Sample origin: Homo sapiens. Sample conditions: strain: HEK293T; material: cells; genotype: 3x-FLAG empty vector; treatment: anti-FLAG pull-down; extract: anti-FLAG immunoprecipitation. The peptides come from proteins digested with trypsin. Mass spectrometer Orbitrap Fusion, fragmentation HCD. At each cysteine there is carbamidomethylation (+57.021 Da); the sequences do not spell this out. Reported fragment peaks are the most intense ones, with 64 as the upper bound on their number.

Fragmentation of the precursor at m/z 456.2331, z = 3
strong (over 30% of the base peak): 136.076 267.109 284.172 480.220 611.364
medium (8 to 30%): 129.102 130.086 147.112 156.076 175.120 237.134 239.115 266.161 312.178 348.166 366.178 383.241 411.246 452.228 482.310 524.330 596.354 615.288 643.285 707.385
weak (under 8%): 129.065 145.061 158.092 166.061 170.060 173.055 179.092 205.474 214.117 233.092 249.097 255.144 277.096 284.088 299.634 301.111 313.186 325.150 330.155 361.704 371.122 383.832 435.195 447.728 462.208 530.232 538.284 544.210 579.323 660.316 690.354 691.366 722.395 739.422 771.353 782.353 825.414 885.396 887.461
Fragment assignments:
147.112: y1
284.172: y2
383.241: y3
482.310: y4
596.354: y5
267.109: b2
366.178: b3
480.220: b4
643.285: b5
771.353: b6
885.396: b7
129.102: y1-H2O
130.086: y1-NH3
266.161: y2-H2O
579.323: y5-NH3
707.385: y6-NH3
249.097: b2-H2O
348.166: b3-H2O
462.208: b4-H2O
239.115: a2
452.228: a4
615.288: a5
214.117: internal VN
237.134: internal VH
313.186: internal NVV
136.076: imm(Y)
Assignment: HEVNYQNVVHK
Conf.: confident
PTMs: none; Theoretical neutral mass: 1365.6789 Da; Precursor mass error: -1.1 ppm; Order taken from the database: H1-E2